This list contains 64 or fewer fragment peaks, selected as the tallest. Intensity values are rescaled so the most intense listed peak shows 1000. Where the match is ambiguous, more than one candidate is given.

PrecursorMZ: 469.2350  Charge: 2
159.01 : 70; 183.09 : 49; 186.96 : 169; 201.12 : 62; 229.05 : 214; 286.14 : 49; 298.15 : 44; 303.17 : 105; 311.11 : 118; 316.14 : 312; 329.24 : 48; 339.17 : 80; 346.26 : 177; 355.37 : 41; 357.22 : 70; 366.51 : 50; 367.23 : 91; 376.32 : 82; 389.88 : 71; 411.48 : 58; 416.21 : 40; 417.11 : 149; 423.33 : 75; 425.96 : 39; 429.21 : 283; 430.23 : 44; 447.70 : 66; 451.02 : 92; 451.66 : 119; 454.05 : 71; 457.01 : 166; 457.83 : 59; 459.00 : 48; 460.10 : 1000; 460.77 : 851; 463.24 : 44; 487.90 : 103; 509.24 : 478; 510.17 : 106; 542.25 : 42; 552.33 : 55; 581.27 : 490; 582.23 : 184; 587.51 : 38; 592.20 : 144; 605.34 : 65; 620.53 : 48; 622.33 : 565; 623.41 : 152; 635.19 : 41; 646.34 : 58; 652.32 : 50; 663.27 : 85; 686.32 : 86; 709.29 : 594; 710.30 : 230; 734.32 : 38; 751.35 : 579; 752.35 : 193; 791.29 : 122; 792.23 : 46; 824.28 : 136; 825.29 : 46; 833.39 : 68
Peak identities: y3 (346.26); y4 (509.24); y5 (622.33); y6 (751.35); y6++ (376.32); b2 (186.96); b3 (316.14); b4 (429.21); b5 (592.20); b6 (663.27); b7 (791.29); y3-NH3 (329.24); y5-NH3 (605.34); y6-NH3 (734.32); b3-H2O (298.15); a2 (159.01); parent-H2O++ (460.10); b4 isotope (430.23); y4 isotope (510.17); y5 isotope (623.41); y6 isotope (752.35); b7 isotope (792.23)
Best hit: DAELYAQK (near certain, 99%)
Mods: none | Molecular formula: C41H64N10O15 | Error: +0.2 ppm | Explained intensity: 48% | Bonds covered: 6 of 7 | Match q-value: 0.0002 | Precursor neutral mass: 936.455 Da | Order not shown by the fragments: D1-A2

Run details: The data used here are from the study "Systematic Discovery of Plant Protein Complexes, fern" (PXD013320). The biological source of the sample is Ceratopteris richardii. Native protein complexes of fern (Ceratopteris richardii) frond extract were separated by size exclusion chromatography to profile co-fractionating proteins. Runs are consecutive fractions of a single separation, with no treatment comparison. The digest was prepared with trypsin. The mass spectrometer was Orbitrap Fusion. Fragment masses are of low resolution, good to about 0.5 m/z.